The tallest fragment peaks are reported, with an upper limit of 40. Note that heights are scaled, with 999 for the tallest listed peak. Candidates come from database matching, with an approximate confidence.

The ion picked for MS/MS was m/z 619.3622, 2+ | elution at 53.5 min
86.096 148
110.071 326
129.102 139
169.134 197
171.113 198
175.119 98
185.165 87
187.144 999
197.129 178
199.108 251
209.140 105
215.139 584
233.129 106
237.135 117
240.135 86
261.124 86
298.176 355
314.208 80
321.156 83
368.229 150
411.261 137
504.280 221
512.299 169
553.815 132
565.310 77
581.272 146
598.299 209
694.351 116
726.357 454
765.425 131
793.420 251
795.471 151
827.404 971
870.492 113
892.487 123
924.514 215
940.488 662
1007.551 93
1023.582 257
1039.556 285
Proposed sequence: TLVEKEGIHVL
Probability: 99%
Elemental formula: C56H96N14O17
Calculated mass: 1236.7078 Da
Precursor error: +1.7 ppm
Cleavages seen: 6 of 10
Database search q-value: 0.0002
Protein: Protein tyrosine phosphatase type IVA 1 (PTP4A1, Q93096)
Protein positions: 56-66
Organism: Homo sapiens
Measured neutral mass: 1236.710 Da
Annotated peaks: 86.096 L/I immonium; 110.071 H immonium; 171.113 internal-GI; 187.144 a2; 197.129 b2-H2O; 209.140 internal-HV-CO; 215.139 b2; 237.135 internal-HV; 314.208 b3; 368.229 y3; 504.280 b9++; 512.299 y9++; 553.815 b10++; 795.471 y7; 870.492 b8; 924.514 y8; 1007.551 b9; 1023.582 y9

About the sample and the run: Sample source (organism): Homo sapiens. The sample: run type: fraction series; strain: SK-N-MC expressing HLA-A*02:01; material: cells; health: Ewing sarcoma; treatment: interferon gamma; dose: 100 IU/mL; time: 24 h; extract: HLA class I peptides (bb7.2 immunoprecipitation); fraction: 1. These are peptides measured without any protease digest. The spectra come from Orbitrap Fusion, and fragmentation was by HCD.